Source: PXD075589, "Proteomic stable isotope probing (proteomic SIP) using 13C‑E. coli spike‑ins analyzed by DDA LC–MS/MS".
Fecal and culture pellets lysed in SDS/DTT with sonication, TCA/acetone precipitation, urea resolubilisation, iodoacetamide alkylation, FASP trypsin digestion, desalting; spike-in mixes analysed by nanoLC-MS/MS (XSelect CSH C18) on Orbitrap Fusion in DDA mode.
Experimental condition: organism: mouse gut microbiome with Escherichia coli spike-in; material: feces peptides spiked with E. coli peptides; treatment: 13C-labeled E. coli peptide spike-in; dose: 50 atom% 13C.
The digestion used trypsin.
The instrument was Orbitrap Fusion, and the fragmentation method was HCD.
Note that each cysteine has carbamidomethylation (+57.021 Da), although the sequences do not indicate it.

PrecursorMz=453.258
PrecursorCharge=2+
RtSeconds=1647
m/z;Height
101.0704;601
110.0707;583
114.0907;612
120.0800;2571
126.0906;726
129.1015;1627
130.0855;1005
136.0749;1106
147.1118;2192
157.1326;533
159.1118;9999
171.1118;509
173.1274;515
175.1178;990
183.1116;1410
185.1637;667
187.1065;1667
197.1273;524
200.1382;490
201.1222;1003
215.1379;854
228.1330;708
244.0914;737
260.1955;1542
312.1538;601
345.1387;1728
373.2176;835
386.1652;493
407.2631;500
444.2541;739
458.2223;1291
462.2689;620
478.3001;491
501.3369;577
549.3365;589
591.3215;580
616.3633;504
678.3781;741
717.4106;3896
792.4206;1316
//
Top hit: INEAAFIK (0.99)
Calculated mass: 904.5018 Da; Intensity explained: 31%; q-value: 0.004
Identified fragments: imm F at 120.0800 | y1-H2O at 129.1015 | y1-NH3 at 130.0855 | y1 at 147.1118 | a2 at 200.1382 | b2 at 228.1330 | y2 at 260.1955 | int. NEAA at 386.1652 | y3 at 407.2631 | precursor-H2O²⁺ at 444.2541 | y4 at 478.3001 | y5 at 549.3365 | y6 at 678.3781 | y7 at 792.4206